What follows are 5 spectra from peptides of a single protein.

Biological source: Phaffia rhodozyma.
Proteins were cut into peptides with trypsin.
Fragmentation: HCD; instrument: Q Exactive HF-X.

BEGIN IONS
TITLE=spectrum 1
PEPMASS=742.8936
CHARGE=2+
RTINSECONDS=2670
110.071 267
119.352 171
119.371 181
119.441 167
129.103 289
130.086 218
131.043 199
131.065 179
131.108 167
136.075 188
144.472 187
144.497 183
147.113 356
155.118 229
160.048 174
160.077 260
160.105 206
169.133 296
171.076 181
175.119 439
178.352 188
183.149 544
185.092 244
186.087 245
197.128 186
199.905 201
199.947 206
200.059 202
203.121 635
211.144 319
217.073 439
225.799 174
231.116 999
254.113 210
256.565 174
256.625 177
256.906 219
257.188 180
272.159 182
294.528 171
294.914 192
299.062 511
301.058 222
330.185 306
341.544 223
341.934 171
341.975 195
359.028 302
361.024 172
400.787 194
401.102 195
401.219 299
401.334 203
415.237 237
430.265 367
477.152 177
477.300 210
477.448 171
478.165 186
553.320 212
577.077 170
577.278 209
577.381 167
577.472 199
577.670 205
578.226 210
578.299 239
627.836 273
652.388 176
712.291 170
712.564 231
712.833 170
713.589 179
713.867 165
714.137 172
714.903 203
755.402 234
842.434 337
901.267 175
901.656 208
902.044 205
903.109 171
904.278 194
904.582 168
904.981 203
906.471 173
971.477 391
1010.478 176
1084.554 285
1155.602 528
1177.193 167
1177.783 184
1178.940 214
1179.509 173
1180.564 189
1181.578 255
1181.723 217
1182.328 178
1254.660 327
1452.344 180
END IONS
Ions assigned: 147.113 y1 +K | 430.265 y4 +PSV | 755.402 y7 +HTS | 842.434 y8 +S | 971.477 y9 +E | 1084.554 y10 +L | 1155.602 y11 +A | 578.299 y11++ | 1254.660 y12 +V | 627.836 y12++ | 231.116 b2 +VM | 330.185 b3 +V | 401.219 b4 +A | 129.103 y1-H2O | 130.086 y1-NH3 | 203.121 a2 | 415.237 int. MVAL | 110.071 imm. H
Putative peptide: VMVALESHTSPSVK (near certain, 99%)

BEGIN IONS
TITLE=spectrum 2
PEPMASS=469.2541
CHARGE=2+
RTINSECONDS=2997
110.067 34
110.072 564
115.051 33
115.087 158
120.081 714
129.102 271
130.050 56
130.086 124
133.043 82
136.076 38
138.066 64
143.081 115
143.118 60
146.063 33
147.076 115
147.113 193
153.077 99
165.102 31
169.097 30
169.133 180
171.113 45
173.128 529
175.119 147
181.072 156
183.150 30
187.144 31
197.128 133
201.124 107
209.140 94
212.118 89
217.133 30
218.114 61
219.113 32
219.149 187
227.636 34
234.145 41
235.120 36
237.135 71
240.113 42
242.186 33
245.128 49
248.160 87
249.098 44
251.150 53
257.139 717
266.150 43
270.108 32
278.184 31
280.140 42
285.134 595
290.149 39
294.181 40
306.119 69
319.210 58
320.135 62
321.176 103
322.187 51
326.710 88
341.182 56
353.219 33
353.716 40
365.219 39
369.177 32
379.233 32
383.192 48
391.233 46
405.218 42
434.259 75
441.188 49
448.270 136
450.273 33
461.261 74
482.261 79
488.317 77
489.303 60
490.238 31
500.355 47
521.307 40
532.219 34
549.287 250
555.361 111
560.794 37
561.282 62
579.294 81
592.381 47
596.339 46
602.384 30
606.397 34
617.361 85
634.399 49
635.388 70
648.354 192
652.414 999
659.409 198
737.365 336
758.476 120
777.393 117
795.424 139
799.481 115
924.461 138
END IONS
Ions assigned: 147.113 y1 +K | 234.145 y2 +S | 321.176 y3 +S | 434.259 y4 +L | 549.287 y5 +D | 648.354 y6 +V | 795.424 y7 +F | 143.081 b2 +AA | 290.149 b3 +F | 129.102 y1-H2O | 130.086 y1-NH3 | 115.087 a2 | 120.081 imm. F
Putative peptide: AAFVDLSSK (near certain, 99%)

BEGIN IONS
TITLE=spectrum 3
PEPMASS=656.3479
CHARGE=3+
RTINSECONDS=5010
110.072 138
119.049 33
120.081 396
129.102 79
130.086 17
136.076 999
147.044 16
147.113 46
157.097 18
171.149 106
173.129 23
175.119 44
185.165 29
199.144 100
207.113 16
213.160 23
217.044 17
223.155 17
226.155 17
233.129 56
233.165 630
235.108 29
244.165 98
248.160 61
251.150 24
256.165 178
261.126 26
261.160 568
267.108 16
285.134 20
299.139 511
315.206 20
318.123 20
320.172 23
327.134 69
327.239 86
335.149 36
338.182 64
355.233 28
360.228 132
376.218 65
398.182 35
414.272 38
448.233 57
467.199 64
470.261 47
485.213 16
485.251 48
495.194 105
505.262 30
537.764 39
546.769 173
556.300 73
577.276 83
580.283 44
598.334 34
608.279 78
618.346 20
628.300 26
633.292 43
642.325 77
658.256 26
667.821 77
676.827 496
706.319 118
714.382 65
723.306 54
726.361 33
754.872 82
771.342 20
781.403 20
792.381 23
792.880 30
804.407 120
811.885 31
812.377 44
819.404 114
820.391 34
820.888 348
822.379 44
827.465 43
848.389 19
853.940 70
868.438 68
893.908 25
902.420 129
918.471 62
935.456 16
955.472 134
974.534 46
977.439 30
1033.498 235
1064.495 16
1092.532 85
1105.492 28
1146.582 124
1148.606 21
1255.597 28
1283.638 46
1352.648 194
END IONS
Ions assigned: 147.113 y1 +K | 248.160 y2 +T | 376.218 y4 +GA | 505.262 y5 +E | 618.346 y6 +L | 781.403 y7 +Y | 868.438 y8 +S | 955.472 y9 +S | 1092.532 y10 +H | 546.769 y10++ | 1255.597 y11 +Y | 628.300 y11++ | 1352.648 y12 +P | 676.827 y12++ | 726.361 y13++ +V | 754.872 y14++ +G | 804.407 y15++ +V | 853.940 y16++ +V | 261.160 b2 +FL | 360.228 b3 +V | 129.102 y1-H2O | 130.086 y1-NH3 | 537.764 y10-H2O++ | 667.821 y12-H2O++ | 233.165 a2 | 157.097 int. VG | 171.149 int. VV-CO | 185.165 int. LV-CO | 199.144 int. VV | 213.160 int. LV | 256.165 int. VVG | 355.233 int. VVGV | 398.182 int. PYH | 485.213 int. PYHS | 110.072 imm. H | 120.081 imm. F | 136.076 imm. Y
Putative peptide: FLVVGVPYHSSYLEGATK (near certain, 99%)
Probably mixed in: YYGGNEHIDVLEELC(cam)R, charge 3, m/z 656.30; its peaks: 175.119 y1 | 327.134 b2 | 335.149 y2 | 448.233 y3 | 577.276 y4 | 706.319 y5 | 819.404 y6 | 918.471 y7 | 1033.498 y8 | 1146.582 y9 | 1283.638 y10

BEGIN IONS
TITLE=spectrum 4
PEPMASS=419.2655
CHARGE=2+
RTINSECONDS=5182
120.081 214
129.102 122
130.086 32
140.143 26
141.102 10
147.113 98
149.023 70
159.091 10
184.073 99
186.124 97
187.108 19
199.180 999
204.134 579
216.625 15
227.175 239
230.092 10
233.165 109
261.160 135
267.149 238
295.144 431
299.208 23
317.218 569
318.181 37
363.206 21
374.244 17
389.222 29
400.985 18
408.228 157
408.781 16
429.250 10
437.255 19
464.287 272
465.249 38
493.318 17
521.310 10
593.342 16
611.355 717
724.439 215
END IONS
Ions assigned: 147.113 y1 +K | 204.134 y2 +G | 317.218 y3 +I | 464.287 y4 +F | 611.355 y5 +F | 724.439 y6 +L | 227.175 b2 +LL | 374.244 b3 +F | 521.310 b4 +F | 129.102 y1-H2O | 130.086 y1-NH3 | 186.124 y2-H2O | 187.108 y2-NH3 | 299.208 y3-H2O | 199.180 a2 | 493.318 a4 | 233.165 int. LF-CO | 261.160 int. LF | 267.149 int. FF-CO | 295.144 int. FF | 318.181 int. FIG | 408.228 int. LFF | 465.249 int. FFIG | 120.081 imm. F
Putative peptide: LLFFIGK (near certain, 99%)

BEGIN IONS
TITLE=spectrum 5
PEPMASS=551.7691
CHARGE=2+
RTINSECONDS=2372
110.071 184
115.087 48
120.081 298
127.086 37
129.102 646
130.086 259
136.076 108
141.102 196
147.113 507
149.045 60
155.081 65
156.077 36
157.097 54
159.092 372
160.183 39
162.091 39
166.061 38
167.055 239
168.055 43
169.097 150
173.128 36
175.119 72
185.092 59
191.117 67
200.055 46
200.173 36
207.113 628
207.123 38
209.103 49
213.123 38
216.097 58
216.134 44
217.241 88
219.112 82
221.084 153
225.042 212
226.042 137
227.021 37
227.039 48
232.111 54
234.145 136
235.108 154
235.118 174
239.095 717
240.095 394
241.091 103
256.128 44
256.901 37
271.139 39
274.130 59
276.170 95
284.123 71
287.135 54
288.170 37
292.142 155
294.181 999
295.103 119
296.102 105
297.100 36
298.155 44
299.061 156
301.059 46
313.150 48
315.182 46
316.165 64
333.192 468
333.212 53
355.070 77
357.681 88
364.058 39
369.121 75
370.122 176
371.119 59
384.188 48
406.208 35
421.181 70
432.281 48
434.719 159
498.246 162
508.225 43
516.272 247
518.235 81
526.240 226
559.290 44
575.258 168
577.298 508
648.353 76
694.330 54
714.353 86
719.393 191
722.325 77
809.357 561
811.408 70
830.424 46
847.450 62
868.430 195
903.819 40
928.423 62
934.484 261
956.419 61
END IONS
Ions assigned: 147.113 y1 +K | 294.181 y2 +F | 577.298 y5 +PAD | 714.353 y6 +H | 357.681 y6++ | 811.408 y7 +P | 406.208 y7++ | 868.430 y8 +G | 434.719 y8++ | 235.108 b2 +SF | 526.240 b5 +GPH | 694.330 b7 +PA | 809.357 b8 +D | 956.419 b9 +F | 129.102 y1-H2O | 130.086 y1-NH3 | 276.170 y2-H2O | 559.290 y5-H2O | 508.225 b5-H2O | 207.113 a2 | 498.246 a5 | 284.123 int. PAD | 292.142 int. GPH | 421.181 int. HPAD | 518.235 int. PHPAD | 110.071 imm. H | 120.081 imm. F
Putative peptide: SFGPHPADFK (near certain, 99%)

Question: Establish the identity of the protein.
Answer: Fatty acid synthase complex subunit beta (A0A0F7SU12).